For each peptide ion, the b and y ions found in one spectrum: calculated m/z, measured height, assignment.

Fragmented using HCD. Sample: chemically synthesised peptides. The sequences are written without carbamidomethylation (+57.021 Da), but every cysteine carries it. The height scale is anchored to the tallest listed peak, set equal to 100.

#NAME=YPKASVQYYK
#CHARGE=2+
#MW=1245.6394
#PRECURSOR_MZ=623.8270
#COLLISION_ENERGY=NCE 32
- 147.113: 21 y(1)
- 261.123: 15 b(2)
- 310.176: 23 y(2)
- 387.711: 5 b(7)^2
- 389.218: 10 b(3)
- 460.255: 8 b(4)
- 469.243: 3 b(8)^2
- 473.239: 15 y(3)
- 493.769: 44 y(8)^2
- 542.295: 100 y(9)^2
- 547.287: 3 b(5)
- 601.298: 11 y(4)
- 646.356: 5 b(6)
- 700.366: 6 y(5)
- 774.414: 21 b(7)
- 787.398: 32 y(6)
- 858.436: 86 y(7)
- 937.478: 21 b(8)
- 986.531: 52 y(8)
- 1083.583: 14 y(9)
- 1100.541: 7 b(9)

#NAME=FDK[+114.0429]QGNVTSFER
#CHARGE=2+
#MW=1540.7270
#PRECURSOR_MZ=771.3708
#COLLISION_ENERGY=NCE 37
- 175.119: 34 y(1)
- 304.162: 10 y(2)
- 451.230: 9 y(3)
- 505.241: 18 b(3)
- 538.262: 24 y(4)
- 639.310: 39 y(5)
- 640.323: 7 y(10)^2
- 738.378: 21 y(6)
- 852.421: 14 y(7)
- 909.442: 100 y(8)
- 1037.501: 49 y(9)
- 1279.639: 6 y(10)

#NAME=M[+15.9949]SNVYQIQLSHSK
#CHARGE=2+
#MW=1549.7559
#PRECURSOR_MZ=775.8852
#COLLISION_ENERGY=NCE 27
- 147.113: 5 y(1)
- 234.145: 9 y(2)
- 235.075: 32 b(2)
- 349.118: 17 b(3)
- 371.204: 13 y(3)
- 448.186: 45 b(4)
- 458.236: 30 y(4)
- 571.320: 15 y(5)
- 611.249: 11 b(5)
- 658.852: 10 y(11)^2
- 699.378: 32 y(6)
- 812.462: 29 y(7)
- 852.392: 9 b(7)
- 940.521: 39 y(8)
- 1103.584: 100 y(9)
- 1202.653: 23 y(10)
- 1316.696: 19 y(11)
- 1404.658: 5 b(12)

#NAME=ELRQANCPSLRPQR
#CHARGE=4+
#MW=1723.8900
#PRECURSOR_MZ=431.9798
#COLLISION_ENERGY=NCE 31
- 175.119: 6 y(1)
- 278.669: 1 y(4)^2
- 285.172: 5 y(7)^3
- 335.211: 5 y(5)^2
- 378.727: 26 y(6)^2
- 399.235: 2 b(3)
- 400.230: 7 y(3)
- 427.254: 100 y(7)^2
- 494.928: 8 y(12)^3
- 507.269: 23 y(8)^2
- 527.294: 3 b(4)
- 532.623: 4 y(13)^3
- 564.291: 9 y(9)^2
- 598.331: 3 b(5)
- 599.809: 2 y(10)^2
- 712.374: 6 b(6)

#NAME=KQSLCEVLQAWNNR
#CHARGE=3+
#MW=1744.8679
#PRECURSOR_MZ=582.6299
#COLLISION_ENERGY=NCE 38
- 175.119: 20 y(1)
- 257.161: 7 b(2)
- 289.162: 10 y(2)
- 309.157: 5 b(5)^2
- 344.193: 4 b(3)
- 373.679: 5 b(6)^2
- 403.205: 30 y(3)
- 457.277: 15 b(4)
- 589.284: 73 y(4)
- 617.308: 17 b(5)
- 660.321: 100 y(5)
- 746.350: 63 b(6)
- 788.380: 77 y(6)
- 845.419: 48 b(7)
- 901.464: 38 y(7)
- 958.503: 9 b(8)
- 1000.532: 3 y(8)

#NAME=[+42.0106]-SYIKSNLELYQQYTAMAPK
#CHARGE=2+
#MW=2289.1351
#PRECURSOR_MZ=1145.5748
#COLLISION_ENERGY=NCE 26
- 147.113: 5 y(1)
- 244.166: 100 y(2)
- 293.113: 26 b(2)
- 315.203: 53 y(3)
- 406.197: 60 b(3)
- 446.243: 18 y(4)
- 517.280: 19 y(5)
- 534.292: 8 b(4)
- 618.328: 19 y(6)
- 621.324: 21 b(5)
- 735.367: 15 b(6)
- 755.383: 6 b(12)^2
- 781.391: 22 y(7)
- 836.914: 7 b(13)^2
- 848.451: 34 b(7)
- 878.932: 6 y(15)^2
- 887.438: 6 b(14)^2
- 909.450: 24 y(8)
- 942.980: 63 y(16)^2
- 977.494: 19 b(8)
- 999.522: 21 y(17)^2
- 1023.996: 4 b(17)^2
- 1037.508: 46 y(9)
- 1081.054: 13 y(18)^2
- 1090.578: 27 b(9)
- 1200.572: 64 y(10)
- 1253.641: 20 b(10)
- 1313.656: 52 y(11)
- 1381.700: 8 b(11)
- 1442.698: 40 y(12)
- 1509.758: 5 b(12)
- 1555.782: 14 y(13)
- 1669.825: 12 y(14)
- 1756.857: 29 y(15)
- 1884.952: 6 y(16)

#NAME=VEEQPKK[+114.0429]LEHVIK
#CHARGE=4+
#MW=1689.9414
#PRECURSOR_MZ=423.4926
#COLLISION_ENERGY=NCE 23
- 147.113: 6 y(1)
- 229.118: 17 b(2)
- 248.666: 1 y(4)^2
- 260.197: 2 y(2)
- 359.265: 2 y(3)
- 402.584: 3 y(9)^3
- 444.902: 1 b(10)^3
- 445.270: 1 y(10)^3
- 477.925: 2 b(11)^3
- 488.284: 40 y(11)^3
- 490.798: 2 y(7)^2
- 496.324: 3 y(4)
- 515.619: 2 b(12)^3
- 531.298: 100 y(12)^3
- 554.846: 2 y(8)^2
- 603.372: 47 y(9)^2
- 625.367: 2 y(5)
- 666.849: 3 b(10)^2
- 667.401: 6 y(10)^2
- 716.383: 1 b(11)^2
- 731.922: 1 y(11)^2
- 738.451: 2 y(6)